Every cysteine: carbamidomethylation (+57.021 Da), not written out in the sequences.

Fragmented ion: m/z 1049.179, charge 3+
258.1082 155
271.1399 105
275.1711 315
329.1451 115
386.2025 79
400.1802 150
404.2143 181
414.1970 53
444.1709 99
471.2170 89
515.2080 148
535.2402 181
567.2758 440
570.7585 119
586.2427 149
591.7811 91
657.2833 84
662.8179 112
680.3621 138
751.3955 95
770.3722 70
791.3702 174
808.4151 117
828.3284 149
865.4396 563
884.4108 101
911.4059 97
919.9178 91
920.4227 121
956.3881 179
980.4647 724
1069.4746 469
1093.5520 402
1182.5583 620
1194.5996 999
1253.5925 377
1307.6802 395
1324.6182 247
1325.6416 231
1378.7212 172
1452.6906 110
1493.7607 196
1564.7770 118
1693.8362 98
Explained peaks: y12 at 1194.60, y10 at 980.46, b11 at 1182.56, y9 at 865.44, b10 at 1069.47, y5 at 567.28, y11 at 1093.55, y13 at 1307.68, b12 at 1253.59, y3 at 275.17, b13 at 1324.62, y15 at 1493.76, y4 at 404.21, b10^2 at 535.24, b9 at 956.39, b15^2 at 791.37, y14 at 1378.72, QE internal at 258.11, AAQE internal at 400.18, b8 at 828.33, y6 at 680.36, b18^2+i at 920.42, y16 at 1564.78, y8 at 808.42, AQE internal at 329.15, b13^2 at 662.82, b14 at 1452.69, AAQ internal at 271.14, b17^2 at 884.41, QEAD internal at 444.17, y17 at 1693.84, b18-17^2 at 911.41, y7 at 751.40, b11^2 at 591.78, b18^2 at 919.92, y4-18 at 386.20
Candidates, best first:
* GTSADHCVQLIAAQEADAITLDGGAIYEAGK: almost certain, 99%
PTMs: only the fixed ones | Calculated mass: 3144.5034 Da | Matched intensity: 90% | Bonds covered: 21 of 30 | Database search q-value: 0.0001 | Precursor neutral mass: 3144.515 Da

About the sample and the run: This one is from Homo sapiens. Sample details: strain: MiaPaCa-2; material: cell lysate immunoprecipitate; genotype: Flag-NUPR1 overexpression; treatment: control (complete DMEM); time: 24 h; extract: anti-Flag immunoprecipitation. The protein sample was treated with trypsin for digestion. Fragmentation: HCD; instrument: Q Exactive Plus.